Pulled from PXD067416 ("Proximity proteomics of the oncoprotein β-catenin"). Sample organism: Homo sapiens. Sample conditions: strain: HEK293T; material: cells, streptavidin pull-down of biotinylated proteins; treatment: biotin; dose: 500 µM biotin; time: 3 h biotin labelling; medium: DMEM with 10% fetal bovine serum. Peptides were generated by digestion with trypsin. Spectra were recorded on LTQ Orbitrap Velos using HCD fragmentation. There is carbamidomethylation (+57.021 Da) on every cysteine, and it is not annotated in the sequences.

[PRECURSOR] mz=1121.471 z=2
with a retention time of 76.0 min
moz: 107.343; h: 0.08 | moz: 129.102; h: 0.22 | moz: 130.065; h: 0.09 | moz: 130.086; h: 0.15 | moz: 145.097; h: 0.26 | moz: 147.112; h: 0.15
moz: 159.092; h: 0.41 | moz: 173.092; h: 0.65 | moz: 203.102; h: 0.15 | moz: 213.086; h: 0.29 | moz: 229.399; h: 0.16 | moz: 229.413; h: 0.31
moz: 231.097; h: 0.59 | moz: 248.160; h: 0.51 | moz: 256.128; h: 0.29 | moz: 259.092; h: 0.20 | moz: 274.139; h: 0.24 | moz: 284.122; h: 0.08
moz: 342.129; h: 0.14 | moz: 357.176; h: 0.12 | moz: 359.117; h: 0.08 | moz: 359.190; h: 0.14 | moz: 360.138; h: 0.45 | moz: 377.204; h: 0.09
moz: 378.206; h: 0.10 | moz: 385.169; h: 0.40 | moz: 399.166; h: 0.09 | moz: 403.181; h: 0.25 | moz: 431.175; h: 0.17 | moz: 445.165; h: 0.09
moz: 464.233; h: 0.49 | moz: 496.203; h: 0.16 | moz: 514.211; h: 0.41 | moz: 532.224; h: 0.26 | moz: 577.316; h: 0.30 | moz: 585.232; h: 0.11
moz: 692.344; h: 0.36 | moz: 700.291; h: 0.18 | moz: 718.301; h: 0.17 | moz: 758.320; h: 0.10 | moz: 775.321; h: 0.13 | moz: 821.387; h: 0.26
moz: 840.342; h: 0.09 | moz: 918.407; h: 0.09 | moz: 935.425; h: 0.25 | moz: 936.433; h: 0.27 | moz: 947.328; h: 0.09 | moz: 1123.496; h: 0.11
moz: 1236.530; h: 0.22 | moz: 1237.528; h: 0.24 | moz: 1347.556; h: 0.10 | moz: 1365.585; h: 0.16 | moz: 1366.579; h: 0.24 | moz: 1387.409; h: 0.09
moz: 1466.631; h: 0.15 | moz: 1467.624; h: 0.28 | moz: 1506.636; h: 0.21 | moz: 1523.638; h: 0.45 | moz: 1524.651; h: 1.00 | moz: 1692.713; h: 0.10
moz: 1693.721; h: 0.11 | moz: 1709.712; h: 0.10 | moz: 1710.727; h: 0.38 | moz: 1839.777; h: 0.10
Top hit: TATEEWGTEDWNEDLSETK via the M+1 peak
How sure: 90%
Mods: none | Chemical formula: C95H137N23O40 | Cleavages seen: 16 of 18 | Organism: Homo sapiens | Precursor neutral mass: 2240.927 Da (M+1 peak)
Peaks accounted for: 129.10 y1-H2O; 130.09 y1-NH3; 145.10 a2; 147.11 y1; 159.09 immonium W; 173.09 b2; 203.10 int TE-CO; 213.09 int TE-H2O; 231.10 int TE; 248.16 y2; 256.13 b3-H2O; 259.09 int EE; 274.14 b3; 342.13 int TEE-H2O; 359.12 int NED; 359.19 y3-H2O; 360.14 int TEE; 377.20 y3; 385.17 b4-H2O; 403.18 b4; 431.18 int ATEE; 464.23 y4; 514.21 b5-H2O; 532.22 b5; 577.32 y5; 692.34 y6; 700.29 b6-H2O; 718.30 b6; 775.32 b7; 821.39 y7; 918.41 y8-NH3; 935.43 y8; 936.43 y8 13C; 1236.53 y10; 1237.53 y10 13C; 1347.56 y11-H2O; 1365.59 y11; 1366.58 y11 13C; 1466.63 y12; 1467.62 y12 13C; 1523.64 y13; 1524.65 y13 13C; 1692.71 y14-NH3; 1693.72 y14-NH3 13C; 1709.71 y14; 1710.73 y14 13C